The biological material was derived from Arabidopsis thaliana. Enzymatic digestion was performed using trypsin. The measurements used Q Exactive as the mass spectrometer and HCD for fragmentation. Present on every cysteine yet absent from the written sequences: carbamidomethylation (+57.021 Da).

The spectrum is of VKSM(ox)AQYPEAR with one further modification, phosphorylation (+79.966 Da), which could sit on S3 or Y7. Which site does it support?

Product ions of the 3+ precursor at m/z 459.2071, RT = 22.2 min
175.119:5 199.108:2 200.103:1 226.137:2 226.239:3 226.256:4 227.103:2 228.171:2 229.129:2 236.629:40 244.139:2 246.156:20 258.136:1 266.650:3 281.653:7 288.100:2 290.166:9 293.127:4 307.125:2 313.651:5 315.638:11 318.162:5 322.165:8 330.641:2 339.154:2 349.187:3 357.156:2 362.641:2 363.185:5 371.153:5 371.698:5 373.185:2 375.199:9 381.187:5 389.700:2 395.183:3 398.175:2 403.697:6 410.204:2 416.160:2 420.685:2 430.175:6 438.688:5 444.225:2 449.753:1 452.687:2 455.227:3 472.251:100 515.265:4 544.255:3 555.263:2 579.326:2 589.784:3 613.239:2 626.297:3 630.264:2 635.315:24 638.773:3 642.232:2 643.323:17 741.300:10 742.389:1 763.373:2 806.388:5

Site assignment: S3 (VKS(ph)M(ox)AQYPEAR). A fit to b(6)++ at 371.153, y(5) at 635.315 and b(6) at 741.300 is obtained with S3 and not with Y7.

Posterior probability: 99%
Peak assignments: y(1) at 175.119, internal-PE-CO at 199.108, internal-AQ at 200.103, internal-PE at 227.103, b(2) at 228.171, y(2)-NH3 at 229.129, y(4)++ at 236.629, y(2) at 246.156, b(5)-H3PO4++ at 258.136, b(5)++ at 307.125, y(5)++ at 318.162, b(6)-H3PO4++ at 322.165, b(6)-NH3++ at 362.641, b(6)++ at 371.153, y(6)-H2O++ at 373.185, y(3) at 375.199, b(7)-H3PO4++ at 403.697, b(4)-H3PO4 at 444.225, b(7)++ at 452.687, y(4)-NH3 at 455.227, y(4) at 472.251, b(5)-H3PO4 at 515.265, y(10)-H3PO4++ at 589.784, b(5) at 613.239, y(10)-NH3++ at 630.264, y(5) at 635.315, y(10)++ at 638.773, b(6)-H3PO4 at 643.323, b(6) at 741.300, y(6) at 763.373, b(7)-H3PO4 at 806.388